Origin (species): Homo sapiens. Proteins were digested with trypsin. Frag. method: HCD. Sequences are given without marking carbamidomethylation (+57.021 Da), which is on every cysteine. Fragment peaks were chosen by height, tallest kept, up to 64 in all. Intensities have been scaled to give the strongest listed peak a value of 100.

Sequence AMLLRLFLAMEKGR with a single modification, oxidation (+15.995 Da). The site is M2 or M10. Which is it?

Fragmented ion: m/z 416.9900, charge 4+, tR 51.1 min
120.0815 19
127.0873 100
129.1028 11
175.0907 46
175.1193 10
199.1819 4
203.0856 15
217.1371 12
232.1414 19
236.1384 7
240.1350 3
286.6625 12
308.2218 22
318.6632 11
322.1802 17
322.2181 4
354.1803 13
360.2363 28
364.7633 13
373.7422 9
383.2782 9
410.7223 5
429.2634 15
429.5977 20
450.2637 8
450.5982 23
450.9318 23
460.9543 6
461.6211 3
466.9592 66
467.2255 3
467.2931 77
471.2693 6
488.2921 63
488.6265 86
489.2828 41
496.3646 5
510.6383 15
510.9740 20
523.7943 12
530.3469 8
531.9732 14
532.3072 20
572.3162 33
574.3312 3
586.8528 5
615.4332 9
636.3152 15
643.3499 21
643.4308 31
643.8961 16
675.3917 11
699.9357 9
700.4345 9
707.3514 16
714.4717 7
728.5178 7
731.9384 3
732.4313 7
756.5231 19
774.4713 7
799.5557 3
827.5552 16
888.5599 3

Evidence: y11+++ at 450.5982, y12+++ at 488.2921 and y6 at 707.3514. Fits M10. Does not fit M2. The site of modification is M10; the peptide is AMLLRLFLAM[+15.9949]EKGR.

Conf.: firm, 99%
Assignments: 120.0815 is immonium F | 175.0907 is a2 | 175.1193 is y1 | 203.0856 is b2 | 232.1414 is y2 | 236.1384 is y4-H2O++ | 286.6625 is y5-CH4SO++ | 318.6632 is y5++ | 322.1802 is y6-CH4SO++ | 354.1803 is y6++ | 360.2363 is y3 | 383.2782 is internal-LLR | 410.7223 is y7++ | 450.5982 is y11+++ | 450.9318 is y11+++ iso1 | 471.2693 is y4-H2O | 488.2921 is y12+++ | 488.6265 is y12+++ iso1 | 489.2828 is y4 | 496.3646 is internal-LLRL | 530.3469 is internal-LRLF | 531.9732 is y13+++ | 532.3072 is y13+++ iso1 | 572.3162 is y5-CH4SO | 636.3152 is y5 | 643.3499 is y6-CH4SO | 675.3917 is y11++ | 699.9357 is y12-CH4SO++ | 700.4345 is y12-CH4SO++ iso1 | 707.3514 is y6 | 731.9384 is y12++